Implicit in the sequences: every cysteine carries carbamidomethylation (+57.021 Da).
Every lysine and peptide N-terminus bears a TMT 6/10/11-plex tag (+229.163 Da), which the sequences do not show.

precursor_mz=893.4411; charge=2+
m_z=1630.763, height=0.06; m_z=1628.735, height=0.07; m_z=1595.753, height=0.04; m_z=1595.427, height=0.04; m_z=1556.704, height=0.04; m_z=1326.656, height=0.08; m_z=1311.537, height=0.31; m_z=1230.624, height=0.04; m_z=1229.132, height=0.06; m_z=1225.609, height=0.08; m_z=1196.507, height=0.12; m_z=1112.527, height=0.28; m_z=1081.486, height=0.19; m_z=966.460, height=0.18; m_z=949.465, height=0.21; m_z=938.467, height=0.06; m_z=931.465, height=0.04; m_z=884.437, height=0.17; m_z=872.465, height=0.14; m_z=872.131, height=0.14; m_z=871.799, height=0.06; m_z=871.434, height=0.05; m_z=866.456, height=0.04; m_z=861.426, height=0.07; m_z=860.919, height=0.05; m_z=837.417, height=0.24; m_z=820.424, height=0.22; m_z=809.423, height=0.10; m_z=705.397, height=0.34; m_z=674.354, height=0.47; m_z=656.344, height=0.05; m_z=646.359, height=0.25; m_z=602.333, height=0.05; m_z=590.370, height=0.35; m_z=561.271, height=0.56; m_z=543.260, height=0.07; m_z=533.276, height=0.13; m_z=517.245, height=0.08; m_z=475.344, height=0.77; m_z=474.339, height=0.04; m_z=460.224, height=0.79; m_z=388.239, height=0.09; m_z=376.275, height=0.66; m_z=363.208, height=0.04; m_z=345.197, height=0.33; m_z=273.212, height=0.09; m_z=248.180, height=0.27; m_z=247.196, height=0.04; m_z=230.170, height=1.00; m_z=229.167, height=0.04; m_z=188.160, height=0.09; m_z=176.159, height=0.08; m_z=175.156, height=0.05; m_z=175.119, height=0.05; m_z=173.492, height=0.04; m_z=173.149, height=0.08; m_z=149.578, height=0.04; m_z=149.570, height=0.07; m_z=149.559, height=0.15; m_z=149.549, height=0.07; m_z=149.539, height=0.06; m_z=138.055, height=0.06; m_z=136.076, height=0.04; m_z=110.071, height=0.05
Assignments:
ion	m/z
y1 +K	376.275
y2 +V	475.344
y3 +D	590.370
y4 +D	705.397
y5 +D	820.424
y6 +E	949.465
y7 +Y	1112.527
y8 +I	1225.609
y9 +T	1326.656
b1 +D	345.197
b2 +D	460.224
b3 +T	561.271
b4 +I	674.354
b5 +Y	837.417
b6 +E	966.460
b7 +D	1081.486
b8 +D	1196.507
b9 +D	1311.537
b3-H2O	543.260
b4-H2O	656.344
a3	533.276
a4	646.359
a5	809.423
a6	938.467
precursor-H2O 2+	884.437
immonium Y	136.076
whole tag	230.170
Putative peptide: DDTIYEDDDVK, probability 99%
Modified residues: only the fixed ones | Molecular formula: C71[13C]8H122N14[15N]2O30 | Monoisotopic mass: 1784.8722 Da | Precursor mass error: -2.5 ppm | Share of listed intensity explained: 76% | Bond coverage: 10 of 10 | Measured neutral mass: 1784.868 Da

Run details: Sample source (organism): Sus scrofa domesticus. Sample conditions: strain: Large White; material: myocardial tissue. The proteins underwent trypsin digestion. Fragment spectra were generated by HCD and measured on Orbitrap Fusion.